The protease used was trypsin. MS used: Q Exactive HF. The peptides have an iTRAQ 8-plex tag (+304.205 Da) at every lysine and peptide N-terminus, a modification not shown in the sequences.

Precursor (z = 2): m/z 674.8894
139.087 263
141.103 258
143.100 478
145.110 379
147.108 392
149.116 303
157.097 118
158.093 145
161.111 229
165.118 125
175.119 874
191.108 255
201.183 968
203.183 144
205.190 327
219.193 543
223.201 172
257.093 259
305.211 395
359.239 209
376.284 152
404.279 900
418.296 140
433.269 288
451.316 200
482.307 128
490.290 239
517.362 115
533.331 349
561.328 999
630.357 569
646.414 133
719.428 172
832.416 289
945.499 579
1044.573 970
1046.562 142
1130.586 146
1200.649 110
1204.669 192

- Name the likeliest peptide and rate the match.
  VISDAAEALR (99%)

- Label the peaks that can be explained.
  404.279 = b1; 175.119 = y1; 945.499 = y9; 630.357 = y6; 305.211 = intact tag; 832.416 = y8; 359.239 = y3; 719.428 = b4; 376.284 = a1; 158.093 = y1-NH3; 517.362 = b2

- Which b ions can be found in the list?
  b1, b2 and b4.

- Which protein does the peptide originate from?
  Multifunctional fusion protein (A0A3Q1FNP5), residues 482 to 491 (shared; other genes: 1).

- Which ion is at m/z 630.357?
  That's y6 at m/z 630.357, in other words the last 6 residues (AAEALR), charge 1+.